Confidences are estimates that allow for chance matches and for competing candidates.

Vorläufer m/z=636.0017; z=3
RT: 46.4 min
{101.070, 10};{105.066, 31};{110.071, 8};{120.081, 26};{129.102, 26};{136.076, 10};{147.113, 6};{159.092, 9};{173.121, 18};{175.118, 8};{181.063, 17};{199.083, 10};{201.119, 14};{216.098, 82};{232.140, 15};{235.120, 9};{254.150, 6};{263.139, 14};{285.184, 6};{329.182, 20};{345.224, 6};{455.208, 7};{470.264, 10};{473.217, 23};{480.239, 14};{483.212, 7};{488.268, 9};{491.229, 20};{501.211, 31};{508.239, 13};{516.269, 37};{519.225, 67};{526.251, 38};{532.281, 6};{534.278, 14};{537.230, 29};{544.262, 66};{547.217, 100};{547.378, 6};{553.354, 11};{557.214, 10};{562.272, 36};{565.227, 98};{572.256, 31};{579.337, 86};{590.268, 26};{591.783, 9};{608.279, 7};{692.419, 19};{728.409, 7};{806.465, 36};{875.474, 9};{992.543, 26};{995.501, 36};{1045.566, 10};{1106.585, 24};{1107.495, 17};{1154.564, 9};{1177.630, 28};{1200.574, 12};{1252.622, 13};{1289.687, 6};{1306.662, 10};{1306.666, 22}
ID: SQLATVEANWNLPHLGR (high, 99%)
Mods: none; Monoisotopic mass: 1904.9857 Da; Precursor error: -1.3 ppm; Explained intensity: 30%; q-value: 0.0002; Residues whose order the peaks leave open: S1-Q2, A4-V6, P13-H14
Peak assignments:
579.337  y_5
216.098  b_2
806.465  y_7
501.211  int EANW
1177.630  y_10
992.543  y_8
1106.585  y_9
1306.666  y_11
329.182  b_3
692.419  y_6
232.140  y_2
101.070  imm(Q)
159.092  imm(W)
175.118  y_1
110.071  imm(H)
345.224  y_3

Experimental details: Enzymatic digestion was performed using trypsin.